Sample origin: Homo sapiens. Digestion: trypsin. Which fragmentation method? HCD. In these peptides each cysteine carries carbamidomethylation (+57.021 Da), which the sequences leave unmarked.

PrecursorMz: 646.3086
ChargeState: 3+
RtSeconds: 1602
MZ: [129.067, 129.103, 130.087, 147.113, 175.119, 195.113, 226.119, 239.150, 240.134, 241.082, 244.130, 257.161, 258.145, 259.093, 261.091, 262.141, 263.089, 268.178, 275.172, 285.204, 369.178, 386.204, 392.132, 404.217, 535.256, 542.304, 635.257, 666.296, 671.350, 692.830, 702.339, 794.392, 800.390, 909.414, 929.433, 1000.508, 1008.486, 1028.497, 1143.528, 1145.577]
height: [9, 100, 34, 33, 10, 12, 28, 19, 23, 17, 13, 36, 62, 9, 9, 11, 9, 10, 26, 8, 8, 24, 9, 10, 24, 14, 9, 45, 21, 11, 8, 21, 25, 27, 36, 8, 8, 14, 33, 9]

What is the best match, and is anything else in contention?
KRQEEEEVDKMMEQK (0.99)

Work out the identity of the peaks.
y1 147.113
y2 275.172
y3 404.217
y4 535.256
y5 666.296
y6 794.392
y7 909.414
y8 1008.486
b2 285.204
b4 542.304
b5 671.350
b6 800.390
b7 929.433
b8 1028.497
b9 1143.528
y1-H2O 129.103
y1-NH3 130.087
y2-H2O 257.161
y2-NH3 258.145
y3-H2O 386.204
b2-NH3 268.178
b11-H2O++ 692.830
a8 1000.508
int EE-H2O 241.082
int DK 244.130
int EE 259.093
int ME 261.091
int MM 263.089
int MME 392.132

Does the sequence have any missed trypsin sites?
Total missed: 3 (after K1, R2 and K10).